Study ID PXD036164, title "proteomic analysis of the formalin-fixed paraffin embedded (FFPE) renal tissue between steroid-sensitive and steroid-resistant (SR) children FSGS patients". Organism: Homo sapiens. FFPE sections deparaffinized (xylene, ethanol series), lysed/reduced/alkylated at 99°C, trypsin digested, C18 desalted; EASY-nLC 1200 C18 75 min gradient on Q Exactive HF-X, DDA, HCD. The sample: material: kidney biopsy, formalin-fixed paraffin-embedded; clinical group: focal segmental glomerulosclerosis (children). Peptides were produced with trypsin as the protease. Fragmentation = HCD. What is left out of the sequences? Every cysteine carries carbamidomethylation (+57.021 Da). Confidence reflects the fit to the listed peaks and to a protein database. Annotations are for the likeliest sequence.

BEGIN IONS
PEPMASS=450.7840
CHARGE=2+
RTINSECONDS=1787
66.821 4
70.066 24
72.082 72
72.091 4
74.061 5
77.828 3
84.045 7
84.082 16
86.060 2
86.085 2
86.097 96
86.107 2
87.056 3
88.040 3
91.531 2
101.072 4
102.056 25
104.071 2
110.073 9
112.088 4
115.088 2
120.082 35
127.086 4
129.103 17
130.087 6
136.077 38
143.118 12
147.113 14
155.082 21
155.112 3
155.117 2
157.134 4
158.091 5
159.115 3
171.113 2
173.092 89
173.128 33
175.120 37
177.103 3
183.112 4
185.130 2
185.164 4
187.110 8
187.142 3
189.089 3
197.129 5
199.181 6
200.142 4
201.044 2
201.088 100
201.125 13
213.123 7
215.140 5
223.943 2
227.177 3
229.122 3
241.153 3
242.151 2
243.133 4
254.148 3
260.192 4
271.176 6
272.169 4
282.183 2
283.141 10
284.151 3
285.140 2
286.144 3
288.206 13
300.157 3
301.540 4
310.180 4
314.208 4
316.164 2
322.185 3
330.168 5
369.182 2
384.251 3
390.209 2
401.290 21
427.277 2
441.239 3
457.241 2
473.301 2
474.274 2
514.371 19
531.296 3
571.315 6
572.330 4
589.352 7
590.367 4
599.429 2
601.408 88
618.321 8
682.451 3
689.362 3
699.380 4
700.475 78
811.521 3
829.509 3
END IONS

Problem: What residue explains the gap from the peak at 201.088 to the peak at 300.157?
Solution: The residue mass of valine (V) is 99.068, which matches the gap of 99.069.

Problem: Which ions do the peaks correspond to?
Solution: 72.082 [imm(V)] | 86.097 [imm(L/I)] | 112.088 [imm(R-NH3)] | 158.091 [y1-NH3] | 159.115 [int. VS-CO] | 173.092 [a2] | 173.128 [int. SL-CO] | 175.120 [y1] | 183.112 [int. SL-H2O] | 187.110 [int. VS] | 199.181 [int. LL-CO] | 201.088 [b2] | 201.125 [int. SL] | 227.177 [int. LL] | 229.122 [int. Q[Deamidated]V] | 271.176 [y2-NH3] | 288.206 [y2] | 300.157 [b3] | 314.208 [int. SLL] | 369.182 [b4-H2O] | 401.290 [y3] | 514.371 [y4] | 601.408 [y5] | 700.475 [y6] | 829.509 [y7]

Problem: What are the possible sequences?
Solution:
1. AQ[Deamidated]VSLLIR: firm

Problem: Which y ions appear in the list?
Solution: y1, y2, y3, y4, y5, y6 and y7.

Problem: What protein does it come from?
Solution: Prohibitin-2 (PHB2, Q99623), residues 158 to 165.

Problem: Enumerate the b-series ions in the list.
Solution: b2 and b3.

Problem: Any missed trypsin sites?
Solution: No missed cleavages.